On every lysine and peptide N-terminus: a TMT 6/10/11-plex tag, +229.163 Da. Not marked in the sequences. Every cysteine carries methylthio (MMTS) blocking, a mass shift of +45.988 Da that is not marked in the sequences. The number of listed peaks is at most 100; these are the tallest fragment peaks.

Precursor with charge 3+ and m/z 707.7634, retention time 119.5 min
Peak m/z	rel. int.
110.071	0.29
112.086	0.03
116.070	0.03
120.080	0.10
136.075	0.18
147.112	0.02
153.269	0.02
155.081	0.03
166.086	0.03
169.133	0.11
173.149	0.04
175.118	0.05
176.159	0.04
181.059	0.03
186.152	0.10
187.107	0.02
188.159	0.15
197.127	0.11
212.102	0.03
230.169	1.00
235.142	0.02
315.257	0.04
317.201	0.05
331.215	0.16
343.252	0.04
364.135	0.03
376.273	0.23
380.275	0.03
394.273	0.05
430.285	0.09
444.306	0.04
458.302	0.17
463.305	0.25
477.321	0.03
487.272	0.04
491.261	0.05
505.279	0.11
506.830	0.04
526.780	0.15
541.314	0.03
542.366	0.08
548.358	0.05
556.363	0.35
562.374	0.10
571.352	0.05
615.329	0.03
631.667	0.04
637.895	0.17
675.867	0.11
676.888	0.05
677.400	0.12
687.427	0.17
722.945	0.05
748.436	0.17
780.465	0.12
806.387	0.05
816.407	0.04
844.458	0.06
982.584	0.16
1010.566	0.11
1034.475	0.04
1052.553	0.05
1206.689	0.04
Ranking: {"TVKQPVYVADVSK": "99%"}
Modifications: only the fixed ones; Molecular formula: C89[13C]12H168N19[15N]3O26; Calculated mass: 2120.2814 Da; Matched intensity: 61%; Cleavages seen: 12 of 12; Observed mass: 2120.268 Da; Order not fixed by the main ion series: none
Peak assignments:
136.075 imm(Y)
169.133 int. PV-CO
187.107 int. VS
197.127 int. PV
230.169 cleaved tag
331.215 b(1)
376.273 y(1)
394.273 b(3)^2
430.285 b(2)
458.302 b(4)^2
463.305 y(2)
506.830 b(5)^2
556.363 b(6)^2
562.374 y(3)
637.895 b(7)^2
677.400 y(4)
687.427 b(8)^2
722.945 b(9)^2
748.436 y(5)
780.465 b(10)^2
1010.566 y(7)
1206.689 y(9)

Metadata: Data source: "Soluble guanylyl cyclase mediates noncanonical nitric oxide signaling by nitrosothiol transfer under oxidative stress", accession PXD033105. The study's record names Mus musculus and Rattus norvegicus. The protease here was trypsin. The experiment used Q Exactive HF as its mass spectrometer.